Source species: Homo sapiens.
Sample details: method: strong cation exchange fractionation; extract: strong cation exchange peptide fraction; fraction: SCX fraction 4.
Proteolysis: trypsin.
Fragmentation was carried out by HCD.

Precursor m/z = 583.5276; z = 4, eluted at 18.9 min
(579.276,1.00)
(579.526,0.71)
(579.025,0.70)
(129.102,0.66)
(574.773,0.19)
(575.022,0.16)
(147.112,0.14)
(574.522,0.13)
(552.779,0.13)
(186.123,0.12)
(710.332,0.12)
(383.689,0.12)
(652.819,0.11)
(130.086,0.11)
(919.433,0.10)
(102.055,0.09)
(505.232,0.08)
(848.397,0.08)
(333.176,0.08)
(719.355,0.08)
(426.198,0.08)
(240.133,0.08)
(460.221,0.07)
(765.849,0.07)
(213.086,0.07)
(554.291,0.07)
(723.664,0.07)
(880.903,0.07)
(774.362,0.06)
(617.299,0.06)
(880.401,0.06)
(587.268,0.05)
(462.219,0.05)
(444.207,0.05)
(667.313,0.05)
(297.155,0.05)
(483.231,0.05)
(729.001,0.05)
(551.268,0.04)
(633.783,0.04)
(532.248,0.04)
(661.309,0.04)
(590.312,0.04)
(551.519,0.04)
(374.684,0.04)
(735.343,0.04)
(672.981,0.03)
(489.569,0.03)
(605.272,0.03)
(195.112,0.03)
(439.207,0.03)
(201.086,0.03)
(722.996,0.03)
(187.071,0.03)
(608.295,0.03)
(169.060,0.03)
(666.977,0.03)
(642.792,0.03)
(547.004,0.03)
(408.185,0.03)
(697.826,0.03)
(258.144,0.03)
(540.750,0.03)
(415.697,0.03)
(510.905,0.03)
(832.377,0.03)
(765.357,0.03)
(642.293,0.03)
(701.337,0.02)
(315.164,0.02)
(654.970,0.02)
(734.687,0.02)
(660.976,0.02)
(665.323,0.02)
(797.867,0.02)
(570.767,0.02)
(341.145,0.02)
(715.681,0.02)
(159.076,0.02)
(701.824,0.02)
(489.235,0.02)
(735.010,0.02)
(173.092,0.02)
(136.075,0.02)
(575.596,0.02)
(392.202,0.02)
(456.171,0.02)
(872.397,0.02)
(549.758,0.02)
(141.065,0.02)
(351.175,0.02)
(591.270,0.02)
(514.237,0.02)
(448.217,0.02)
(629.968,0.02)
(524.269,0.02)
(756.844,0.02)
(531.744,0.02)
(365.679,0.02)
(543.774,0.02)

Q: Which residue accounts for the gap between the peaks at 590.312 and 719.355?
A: The gap amounts to 129.043; the matching residue is glutamate (E) at residue mass 129.043.

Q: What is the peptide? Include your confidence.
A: EGKEKPDQDAEGKAEEKEGEK
Estimated confidence: almost certain

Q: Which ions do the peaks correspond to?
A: 579.276 (precursor-NH3 4+); 579.526 (precursor-NH3 4+ M+1); 579.025 (precursor-H2O 4+); 129.102 (y1-H2O); 147.112 (y1); 552.779 (y10 2+); 186.123 (int GK); 710.332 (y13 2+); 383.689 (b7-H2O 2+); 652.819 (y12 2+); 130.086 (y1-NH3); 919.433 (y8); 102.055 (a1); 505.232 (b9-H2O 2+); 848.397 (y7); 333.176 (y3); 719.355 (y6); 426.198 (b4-H2O); 460.221 (y8 2+); 765.849 (y14-NH3 2+); 213.086 (int PD); 554.291 (b5-H2O); 880.903 (y16 2+ M+1); 774.362 (y14 2+); 617.299 (y11 2+); 880.401 (y16 2+); 587.268 (y16 3+); 462.219 (y4); 444.207 (b4); 667.313 (b18 3+ M+1); 297.155 (b3-H2O); 729.001 (b20 3+); 551.268 (y20 4+); 633.783 (b12-H2O 2+); 590.312 (y5); 551.519 (y20 4+ M+1); 672.981 (y18 3+); 605.272 (b11-H2O 2+); 201.086 (int AE); 187.071 (b2); 608.295 (y11-H2O 2+); 169.060 (b2-H2O); 666.977 (b18 3+); 642.792 (b12 2+); 697.826 (b13-H2O 2+); 258.144 (y2-H2O); 540.750 (b10-H2O 2+); 415.697 (y7-H2O 2+); 765.357 (y14-H2O 2+); 315.164 (b3); 734.687 (y20 3+); 797.867 (b15-H2O 2+); 341.145 (int PDQ); 715.681 (y19 3+); 159.076 (a2); 701.824 (y13-NH3 2+); 173.092 (int AE-CO); 456.171 (int PDQD); 549.758 (b10 2+); 351.175 (y6-H2O 2+); 514.237 (b9 2+); 629.968 (y17 3+); 524.269 (y9 2+); 543.774 (y10-H2O 2+)